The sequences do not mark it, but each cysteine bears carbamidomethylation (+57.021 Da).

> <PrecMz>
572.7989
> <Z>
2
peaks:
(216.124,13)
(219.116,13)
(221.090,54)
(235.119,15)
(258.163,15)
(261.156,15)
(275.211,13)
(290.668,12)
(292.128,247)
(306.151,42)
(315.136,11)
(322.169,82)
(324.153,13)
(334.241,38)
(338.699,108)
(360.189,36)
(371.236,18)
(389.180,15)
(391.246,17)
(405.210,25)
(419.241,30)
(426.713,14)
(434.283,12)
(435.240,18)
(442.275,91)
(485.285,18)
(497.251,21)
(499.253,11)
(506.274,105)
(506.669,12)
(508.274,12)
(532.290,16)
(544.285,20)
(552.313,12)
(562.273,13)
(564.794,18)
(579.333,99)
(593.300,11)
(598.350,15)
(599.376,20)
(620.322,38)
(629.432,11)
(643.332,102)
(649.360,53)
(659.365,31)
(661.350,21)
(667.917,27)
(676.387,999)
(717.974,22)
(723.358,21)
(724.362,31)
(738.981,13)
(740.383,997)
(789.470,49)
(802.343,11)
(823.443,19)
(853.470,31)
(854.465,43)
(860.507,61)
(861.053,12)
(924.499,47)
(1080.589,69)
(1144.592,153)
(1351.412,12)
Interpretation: GYALPHAIM[+15.9949]R
Certainty: 99%
PTMs: oxidation on M9; Molecular formula: C51H81N15O13S; Calculated mass: 1143.5859 Da; Mass error: -2.3 ppm; Measured neutral mass: 1143.583 Da
Marked peaks:
  435.24 y3
  506.27 y4
  643.33 y5
  322.17 y5^2
  740.38 y6
  853.47 y7
  924.50 y8
  544.29 y9^2
  221.09 b2
  292.13 b3
  405.21 b4
  823.44 b8
  371.24 y3-CH4SO
  442.28 y4-CH4SO
  579.33 y5-CH4SO
  676.39 y6-CH4SO
  723.36 y6-NH3
  789.47 y7-CH4SO
  860.51 y8-CH4SO
  1144.59 precursor
  235.12 internal PH
  419.24 internal ALPH

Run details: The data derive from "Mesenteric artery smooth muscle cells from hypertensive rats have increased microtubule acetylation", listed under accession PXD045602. The sample comes from Rattus norvegicus. For digestion, trypsin was used. Data were collected on timsTOF Pro. Fragments with a clear isotope pattern were recalculated as singly charged ions.